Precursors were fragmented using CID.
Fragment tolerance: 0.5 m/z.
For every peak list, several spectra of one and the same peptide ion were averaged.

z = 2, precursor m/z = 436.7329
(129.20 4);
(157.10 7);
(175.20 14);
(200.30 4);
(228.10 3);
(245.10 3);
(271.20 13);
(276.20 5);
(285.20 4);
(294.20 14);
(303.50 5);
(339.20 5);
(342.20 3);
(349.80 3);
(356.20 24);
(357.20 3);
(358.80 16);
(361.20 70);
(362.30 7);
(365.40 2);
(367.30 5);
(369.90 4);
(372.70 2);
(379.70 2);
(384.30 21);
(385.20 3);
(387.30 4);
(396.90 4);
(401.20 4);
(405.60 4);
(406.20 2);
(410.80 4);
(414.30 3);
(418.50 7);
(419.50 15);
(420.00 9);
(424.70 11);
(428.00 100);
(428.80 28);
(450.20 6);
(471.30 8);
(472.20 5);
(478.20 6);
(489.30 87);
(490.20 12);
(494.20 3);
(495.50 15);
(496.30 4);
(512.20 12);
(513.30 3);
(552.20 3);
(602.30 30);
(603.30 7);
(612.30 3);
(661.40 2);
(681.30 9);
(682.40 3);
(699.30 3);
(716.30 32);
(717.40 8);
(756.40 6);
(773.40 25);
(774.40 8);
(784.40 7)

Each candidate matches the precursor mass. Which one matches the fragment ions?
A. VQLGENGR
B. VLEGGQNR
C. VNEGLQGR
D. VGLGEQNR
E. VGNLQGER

E = VGNLQGER.

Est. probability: 99%
Peak assignments:
a2	129.20
y1	175.20
b3	271.20
a4	356.20
y6(2+)	358.80
y3	361.20
y3+i	362.30
b4-NH3	367.30
b4	384.30
b4+i	385.20
p-H2O(2+)	428.00
y4-H2O	471.30
y4	489.30
y4+i	490.20
b5-H2O	494.20
b5	512.20
b5+i	513.30
b6-NH3	552.20
y5	602.30
y5+i	603.30
b7-NH3	681.30
b7-NH3+i	682.40
y6	716.30
y6+i	717.40
y7-NH3	756.40
y7	773.40
y7+i	774.40